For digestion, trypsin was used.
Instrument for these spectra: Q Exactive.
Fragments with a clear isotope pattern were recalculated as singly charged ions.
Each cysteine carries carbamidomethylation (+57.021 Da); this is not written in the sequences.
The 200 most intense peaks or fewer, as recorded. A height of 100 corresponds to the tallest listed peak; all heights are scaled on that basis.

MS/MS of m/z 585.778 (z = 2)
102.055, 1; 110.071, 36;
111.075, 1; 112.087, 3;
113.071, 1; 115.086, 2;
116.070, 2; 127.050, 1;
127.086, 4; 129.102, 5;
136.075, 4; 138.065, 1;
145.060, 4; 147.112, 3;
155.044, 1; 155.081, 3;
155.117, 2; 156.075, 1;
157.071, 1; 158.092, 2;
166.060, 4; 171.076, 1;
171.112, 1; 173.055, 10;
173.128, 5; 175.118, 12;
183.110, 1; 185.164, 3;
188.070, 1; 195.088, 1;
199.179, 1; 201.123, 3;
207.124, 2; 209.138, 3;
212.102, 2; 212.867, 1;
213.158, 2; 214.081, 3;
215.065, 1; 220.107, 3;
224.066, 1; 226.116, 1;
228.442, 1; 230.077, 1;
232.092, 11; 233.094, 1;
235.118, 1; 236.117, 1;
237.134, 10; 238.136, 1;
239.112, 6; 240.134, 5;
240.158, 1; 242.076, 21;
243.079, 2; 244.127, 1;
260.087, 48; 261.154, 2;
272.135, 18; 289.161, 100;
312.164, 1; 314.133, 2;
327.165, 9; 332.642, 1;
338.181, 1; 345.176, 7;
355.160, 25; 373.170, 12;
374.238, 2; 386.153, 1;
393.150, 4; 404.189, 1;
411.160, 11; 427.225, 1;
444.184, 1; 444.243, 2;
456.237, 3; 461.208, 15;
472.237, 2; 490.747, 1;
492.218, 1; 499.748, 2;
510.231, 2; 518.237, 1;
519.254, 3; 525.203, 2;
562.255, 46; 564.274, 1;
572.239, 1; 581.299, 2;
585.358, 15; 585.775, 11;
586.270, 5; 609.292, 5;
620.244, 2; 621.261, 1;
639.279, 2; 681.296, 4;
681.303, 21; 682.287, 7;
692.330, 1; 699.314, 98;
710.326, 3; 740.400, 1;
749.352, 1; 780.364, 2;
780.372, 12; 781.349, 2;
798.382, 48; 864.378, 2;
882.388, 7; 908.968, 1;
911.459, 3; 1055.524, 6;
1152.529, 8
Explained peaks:
| m/z | ion |
|---|---|
| 289.161 | y_2+ |
| 699.314 | y_6+ |
| 260.087 | b_3+ |
| 798.382 | y_7+ |
| 562.255 | y_5+ |
| 110.071 | imm. H |
| 355.160 | b_4-H2O+ |
| 681.303 | y_6-H2O+ |
| 242.076 | b_3-H2O+ |
| 272.135 | y_2-NH3+ |
| 461.208 | y_4+ |
| 780.372 | y_7-H2O+ |
| 175.118 | y_1+ |
| 373.170 | b_4+ |
| 585.775 | p++ |
| 411.160 | HTGD internal |
| 232.092 | a_3+ |
| 237.134 | VH internal |
| 173.055 | b_2+ |
| 882.388 | b_9+ |
| 682.287 | y_6-NH3+ |
| 345.176 | a_4+ |
| 239.112 | HT internal |
| 1055.524 | y_10+ |
| 609.292 | b_6+ |
| 173.128 | SI-CO internal |
| 145.060 | a_2+ |
| 519.254 | y_10-H2O++ |
| 209.138 | VH-CO internal |
| 112.087 | imm. R-NH3 |
| 911.459 | y_8+ |
| 201.123 | SI internal |
| 185.164 | IV-CO internal |
| 456.237 | y_8++ |
| 581.299 | a_6+ |
| 472.237 | b_5+ |
| 213.158 | IV internal |
| 158.092 | y_1-NH3+ |
| 499.748 | y_9++ |
| 781.349 | y_7-NH3+ |
| 444.243 | a_5+ |
| 243.079 | b_3-H2O+ M+1 |
| 864.378 | b_9-H2O+ |
| 338.181 | VHT internal |
| 404.189 | y_3+ |
| 230.077 | DN internal |
| 444.184 | y_4-NH3+ |
| 749.352 | b_8-H2O+ |
| 490.747 | y_9-H2O++ |
| 692.330 | b_7-H2O+ |
| 183.110 | SI-H2O internal |
| 233.094 | a_3+ M+1 |
| 238.136 | VH internal M+1 |
| 111.075 | imm. H M+1 |
| 155.044 | b_2-H2O+ |
Rank 1: DGSIVHTGDNR
Certainty: 99%
Next best: none close
Molecular formula: C46H75N17O19 | Backbone bonds with an ion: 10 of 10 | Precursor neutral mass: 1169.541 Da | Order not shown by the fragments: none